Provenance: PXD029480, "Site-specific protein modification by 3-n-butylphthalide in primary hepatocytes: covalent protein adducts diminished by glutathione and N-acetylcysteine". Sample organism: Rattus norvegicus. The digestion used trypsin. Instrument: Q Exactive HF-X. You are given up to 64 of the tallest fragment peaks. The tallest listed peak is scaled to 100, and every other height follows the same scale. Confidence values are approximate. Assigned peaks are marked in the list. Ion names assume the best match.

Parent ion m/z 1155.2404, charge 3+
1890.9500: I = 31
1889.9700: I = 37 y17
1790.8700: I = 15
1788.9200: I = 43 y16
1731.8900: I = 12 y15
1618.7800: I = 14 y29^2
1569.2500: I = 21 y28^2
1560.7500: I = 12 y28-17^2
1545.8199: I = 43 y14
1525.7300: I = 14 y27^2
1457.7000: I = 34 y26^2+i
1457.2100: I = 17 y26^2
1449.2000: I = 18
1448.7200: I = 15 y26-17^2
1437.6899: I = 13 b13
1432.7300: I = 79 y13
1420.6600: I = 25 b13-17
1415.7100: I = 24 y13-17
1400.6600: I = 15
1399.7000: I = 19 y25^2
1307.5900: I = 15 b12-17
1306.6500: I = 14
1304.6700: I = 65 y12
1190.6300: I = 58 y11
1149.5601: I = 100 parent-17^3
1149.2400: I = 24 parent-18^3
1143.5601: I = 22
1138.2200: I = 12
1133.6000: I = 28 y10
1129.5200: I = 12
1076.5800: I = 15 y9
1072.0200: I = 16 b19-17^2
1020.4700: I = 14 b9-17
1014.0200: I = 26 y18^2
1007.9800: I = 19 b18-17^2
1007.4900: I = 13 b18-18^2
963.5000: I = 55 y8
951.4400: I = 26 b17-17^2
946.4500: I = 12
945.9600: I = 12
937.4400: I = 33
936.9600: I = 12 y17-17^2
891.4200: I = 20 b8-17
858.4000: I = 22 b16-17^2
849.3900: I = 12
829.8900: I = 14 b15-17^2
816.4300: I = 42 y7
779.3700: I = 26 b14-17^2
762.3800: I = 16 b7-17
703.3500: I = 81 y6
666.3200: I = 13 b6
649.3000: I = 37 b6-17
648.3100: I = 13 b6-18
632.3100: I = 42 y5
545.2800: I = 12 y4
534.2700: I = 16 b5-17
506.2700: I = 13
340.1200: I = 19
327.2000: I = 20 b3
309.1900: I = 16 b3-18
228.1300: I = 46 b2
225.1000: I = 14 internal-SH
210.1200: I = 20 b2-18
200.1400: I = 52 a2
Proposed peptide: QVVSHDLEEETGLHTGWIQNGGLFIASNQQR (very strong)
Modified residues: none; Monoisotopic mass: 3462.6916 Da; Mass error: +2.2 ppm; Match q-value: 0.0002; Protein match: Sarcosine dehydrogenase, mitochondrial (Sardh, Q64380); Protein's organism: Rattus norvegicus; Measured neutral mass: 3462.699 Da; Residues whose order the peaks leave open: Q1-V2, L7-L13, N28-R31